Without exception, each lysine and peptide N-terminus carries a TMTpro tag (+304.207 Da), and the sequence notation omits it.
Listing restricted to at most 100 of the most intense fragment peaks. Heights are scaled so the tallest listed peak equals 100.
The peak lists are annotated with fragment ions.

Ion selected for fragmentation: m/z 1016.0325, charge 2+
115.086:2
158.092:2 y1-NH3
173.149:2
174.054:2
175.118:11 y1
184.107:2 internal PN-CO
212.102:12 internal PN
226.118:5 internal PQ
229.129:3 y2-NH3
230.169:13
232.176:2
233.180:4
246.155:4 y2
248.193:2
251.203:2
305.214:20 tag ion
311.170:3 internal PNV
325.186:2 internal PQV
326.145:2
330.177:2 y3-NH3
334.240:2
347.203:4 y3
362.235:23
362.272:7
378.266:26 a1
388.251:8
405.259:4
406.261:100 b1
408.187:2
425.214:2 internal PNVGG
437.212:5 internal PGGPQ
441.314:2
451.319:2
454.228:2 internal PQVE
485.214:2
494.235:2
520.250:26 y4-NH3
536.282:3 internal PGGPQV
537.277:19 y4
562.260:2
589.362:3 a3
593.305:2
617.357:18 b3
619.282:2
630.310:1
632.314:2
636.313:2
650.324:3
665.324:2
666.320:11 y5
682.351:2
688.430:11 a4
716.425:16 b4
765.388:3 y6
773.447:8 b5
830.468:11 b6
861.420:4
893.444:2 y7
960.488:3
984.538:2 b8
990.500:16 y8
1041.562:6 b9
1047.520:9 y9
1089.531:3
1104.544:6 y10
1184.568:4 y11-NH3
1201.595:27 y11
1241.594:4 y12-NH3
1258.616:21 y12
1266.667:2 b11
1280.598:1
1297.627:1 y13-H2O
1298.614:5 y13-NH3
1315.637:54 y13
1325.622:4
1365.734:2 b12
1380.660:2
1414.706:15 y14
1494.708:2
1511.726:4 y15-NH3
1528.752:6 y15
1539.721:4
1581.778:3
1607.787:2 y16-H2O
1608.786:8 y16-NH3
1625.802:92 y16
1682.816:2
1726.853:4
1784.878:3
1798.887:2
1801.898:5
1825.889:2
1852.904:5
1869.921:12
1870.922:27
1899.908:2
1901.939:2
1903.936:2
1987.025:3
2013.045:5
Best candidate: TPNVGGPGGPQVEW[Trp->Kynurenin]TAR, 0.90
Mods: oxidation to kynurenine on W14
Molecular formula: C82[13C]7H140N24[15N]2O28
Share of listed intensity explained: 76%
Bond coverage: 16 of 16
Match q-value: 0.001
From protein: Myosin-14 (Myh14, Q6URW6)
Location: 33-49
Taxon: Mus musculus
Observed mass: 2030.050 Da

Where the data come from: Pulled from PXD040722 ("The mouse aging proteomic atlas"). Sampled organism(s): Mus musculus. Recorded for this sample: strain: C57BL/6J; genotype: wild type; mixed in run: ages 6, 15, 24 and 30 months. Digestion protease: trypsin. The experiment used Orbitrap Fusion Lumos as its mass spectrometer.